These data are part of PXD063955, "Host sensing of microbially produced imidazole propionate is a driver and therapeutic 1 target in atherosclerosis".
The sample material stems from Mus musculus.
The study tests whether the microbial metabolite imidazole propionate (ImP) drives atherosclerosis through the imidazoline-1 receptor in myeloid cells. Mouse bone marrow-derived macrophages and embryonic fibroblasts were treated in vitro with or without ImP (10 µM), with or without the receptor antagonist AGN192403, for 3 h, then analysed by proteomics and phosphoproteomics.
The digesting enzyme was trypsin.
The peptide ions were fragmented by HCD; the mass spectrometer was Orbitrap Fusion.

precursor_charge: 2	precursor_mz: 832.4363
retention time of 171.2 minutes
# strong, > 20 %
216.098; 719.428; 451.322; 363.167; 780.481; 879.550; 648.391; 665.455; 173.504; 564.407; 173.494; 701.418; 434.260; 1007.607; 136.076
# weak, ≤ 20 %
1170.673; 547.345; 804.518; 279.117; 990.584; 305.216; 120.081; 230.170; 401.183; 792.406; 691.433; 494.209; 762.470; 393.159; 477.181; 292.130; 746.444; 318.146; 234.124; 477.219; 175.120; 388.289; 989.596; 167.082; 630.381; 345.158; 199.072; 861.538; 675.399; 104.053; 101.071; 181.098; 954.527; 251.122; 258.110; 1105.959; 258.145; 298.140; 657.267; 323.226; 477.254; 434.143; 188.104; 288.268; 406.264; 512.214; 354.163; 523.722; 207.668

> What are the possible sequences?
TNFMYQVDTLK(+304.21)
Conf.: 0.99
Next best: none found

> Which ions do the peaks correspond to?
451.322 y1 | 564.407 y2 | 665.455 y3 | 780.481 y4 | 879.550 y5 | 1007.607 y6 | 1170.673 y7 | 216.098 b2 | 363.167 b3 | 494.209 b4 | 657.267 b5 | 762.470 y4-H2O | 861.538 y5-H2O | 989.596 y6-H2O | 990.584 y6-NH3 | 199.072 b2-NH3 | 345.158 b3-H2O | 477.181 b4-NH3 | 188.104 a2 | 251.122 internal FM-CO | 279.117 internal FM | 292.130 internal YQ | 393.159 internal NFM | 101.071 Imm-Q | 104.053 Imm-M | 120.081 Imm-F | 136.076 Imm-Y | 305.216 whole tag

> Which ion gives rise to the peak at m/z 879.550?
What appears at m/z 879.550 is y5, namely the last 5 residues (VDTLK), charge 1+.

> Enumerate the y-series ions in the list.
y1, y2, y3, y4, y5, y6 and y7.

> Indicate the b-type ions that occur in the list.
b2, b3, b4 and b5.